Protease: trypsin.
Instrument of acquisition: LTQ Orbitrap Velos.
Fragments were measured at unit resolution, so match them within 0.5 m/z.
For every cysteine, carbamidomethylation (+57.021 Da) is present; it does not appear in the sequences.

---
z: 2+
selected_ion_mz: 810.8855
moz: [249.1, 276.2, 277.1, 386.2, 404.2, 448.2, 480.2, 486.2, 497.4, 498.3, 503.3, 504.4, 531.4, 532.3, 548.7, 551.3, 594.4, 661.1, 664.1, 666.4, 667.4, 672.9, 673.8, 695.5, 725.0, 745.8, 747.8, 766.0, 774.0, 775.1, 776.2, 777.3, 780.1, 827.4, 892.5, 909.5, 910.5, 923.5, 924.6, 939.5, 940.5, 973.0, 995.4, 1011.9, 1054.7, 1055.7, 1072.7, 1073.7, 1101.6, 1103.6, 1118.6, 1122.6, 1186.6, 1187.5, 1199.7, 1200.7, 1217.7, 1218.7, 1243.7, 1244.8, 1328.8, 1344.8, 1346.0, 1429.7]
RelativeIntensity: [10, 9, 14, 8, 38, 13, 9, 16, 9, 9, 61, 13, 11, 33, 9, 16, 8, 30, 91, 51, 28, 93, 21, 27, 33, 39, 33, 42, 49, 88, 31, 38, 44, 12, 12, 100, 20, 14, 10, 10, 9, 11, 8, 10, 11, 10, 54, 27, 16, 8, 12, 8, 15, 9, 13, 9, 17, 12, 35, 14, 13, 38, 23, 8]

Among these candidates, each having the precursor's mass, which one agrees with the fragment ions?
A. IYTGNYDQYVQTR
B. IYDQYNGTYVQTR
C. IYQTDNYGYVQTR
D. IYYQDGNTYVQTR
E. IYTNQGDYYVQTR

Best fit: A
Matched ions (b and y): 14 for A, 12 for B, 10 for C, 10 for D and 11 for E.

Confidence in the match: 0.99
Fragment matches: 276.2 = y(2) | 404.2 = y(3) | 503.3 = y(4) | 666.4 = y(5) | 909.5 = y(7) | 1072.7 = y(8) | 1186.6 = y(9) | 1243.7 = y(10) | 1344.8 = y(11) | 672.9 = y(11)²⁺ | 277.1 = b(2) | 827.4 = b(7) | 1118.6 = b(9) | 1217.7 = b(10) | 892.5 = y(7)-NH3 | 1054.7 = y(8)-H2O | 531.4 = b(5)-H2O | 532.3 = b(5)-NH3 | 695.5 = b(6)-NH3 | 1101.6 = b(9)-NH3 | 1199.7 = b(10)-H2O | 1328.8 = b(11)-NH3 | 1429.7 = b(12)-NH3 | 249.1 = a(2) | 504.4 = y(4)+i | 667.4 = y(5)+i | 910.5 = y(7)+i | 1073.7 = y(8)+i | 1187.5 = y(9)+i | 1200.7 = b(10)-H2O+i | 1218.7 = b(10)+i | 1244.8 = y(10)+i | 1346.0 = y(11)+i